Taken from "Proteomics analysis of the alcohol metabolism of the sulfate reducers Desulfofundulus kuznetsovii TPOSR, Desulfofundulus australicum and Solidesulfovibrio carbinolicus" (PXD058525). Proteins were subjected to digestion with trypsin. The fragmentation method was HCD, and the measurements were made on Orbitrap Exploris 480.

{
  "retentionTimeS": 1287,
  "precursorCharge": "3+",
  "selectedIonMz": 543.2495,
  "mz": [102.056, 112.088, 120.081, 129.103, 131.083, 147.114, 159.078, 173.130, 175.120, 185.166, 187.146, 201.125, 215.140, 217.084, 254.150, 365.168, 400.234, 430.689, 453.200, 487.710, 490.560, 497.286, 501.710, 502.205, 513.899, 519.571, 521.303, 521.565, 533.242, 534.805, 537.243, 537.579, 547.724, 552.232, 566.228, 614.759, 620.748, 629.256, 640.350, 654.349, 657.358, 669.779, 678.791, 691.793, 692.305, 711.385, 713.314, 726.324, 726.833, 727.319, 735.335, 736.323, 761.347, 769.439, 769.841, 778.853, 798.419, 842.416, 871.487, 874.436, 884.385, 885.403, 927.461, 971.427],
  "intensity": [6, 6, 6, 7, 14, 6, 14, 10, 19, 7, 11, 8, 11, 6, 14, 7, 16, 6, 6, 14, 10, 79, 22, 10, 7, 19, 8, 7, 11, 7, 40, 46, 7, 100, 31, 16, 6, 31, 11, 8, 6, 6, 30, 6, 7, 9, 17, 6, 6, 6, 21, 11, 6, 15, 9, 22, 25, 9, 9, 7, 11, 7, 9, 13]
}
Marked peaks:
  112.088 imm. R-NH3
  131.083 a2
  159.078 b2
  173.130 int SL-CO
  175.120 y1
  201.125 int SL
  254.150 b3-H2O
  400.234 y4
  490.560 y13+++
  497.286 y5
  519.571 y14+++
  537.243 precursor-H2O+++
  537.579 precursor-NH3+++
  547.724 y10++
  620.748 y11-NH3++
  629.256 y11++
  678.791 y12++
  726.324 y13-H2O++
  735.335 y13++
  769.841 y14-H2O++
  778.853 y14++
Peptide: ASLVYGQMNEPPGAR with a calcium ion in place of two protons (+37.947 Da) (unlocalised)
P(correct): 0.90
Alternatives: nothing close
Protein: ATP synthase subunit beta (atpD, A0A4P6I4U9)
Location: 212-226
Observed mass: 1626.727 Da